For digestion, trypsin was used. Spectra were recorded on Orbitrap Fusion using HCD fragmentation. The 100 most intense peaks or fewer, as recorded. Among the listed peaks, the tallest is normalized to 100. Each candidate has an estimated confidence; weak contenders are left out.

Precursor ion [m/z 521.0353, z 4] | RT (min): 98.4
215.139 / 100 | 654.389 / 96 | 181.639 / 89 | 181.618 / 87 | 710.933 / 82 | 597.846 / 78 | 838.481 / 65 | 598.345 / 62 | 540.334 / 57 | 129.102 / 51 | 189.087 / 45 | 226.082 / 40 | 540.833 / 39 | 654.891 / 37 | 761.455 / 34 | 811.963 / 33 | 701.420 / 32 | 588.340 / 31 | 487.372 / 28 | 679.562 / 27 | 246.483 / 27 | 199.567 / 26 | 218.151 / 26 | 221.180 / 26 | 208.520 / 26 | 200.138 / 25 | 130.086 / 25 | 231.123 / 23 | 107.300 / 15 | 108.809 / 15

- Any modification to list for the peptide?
  No, nothing to report.

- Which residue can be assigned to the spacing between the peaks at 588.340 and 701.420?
  Observed difference: 113.080. Matching residue: leucine or isoleucine (L/I). Residue mass: 113.084.

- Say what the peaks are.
  y2: 218.15
y5: 588.34
y6: 701.42
y7: 838.48
y9^2: 540.33
y10^2: 597.85
y11^2: 654.39
y12^2: 710.93
y13^2: 761.46
y1-18: 129.10
y1-17: 130.09
y2-18: 200.14
b2-17: 226.08
int(TL): 215.14
y9^2+i: 540.83
y10^2+i: 598.35
y11^2+i: 654.89

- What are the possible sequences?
  NQSETTLLDLKHLLQEAK - 99%

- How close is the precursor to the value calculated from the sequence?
  Using the theoretical m/z of 521.0364, one obtains an error of -2.1 ppm.

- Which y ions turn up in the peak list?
  y2, y5, y6, y7, y9, y10, y11, y12 and y13.

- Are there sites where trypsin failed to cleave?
  Missed sites: 1, after K11.

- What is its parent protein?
  DEAD-box ATP-dependent RNA helicase 35 (RH35, Q9LU46), residues 504 to 521; it is shared, with other genes numbering 4.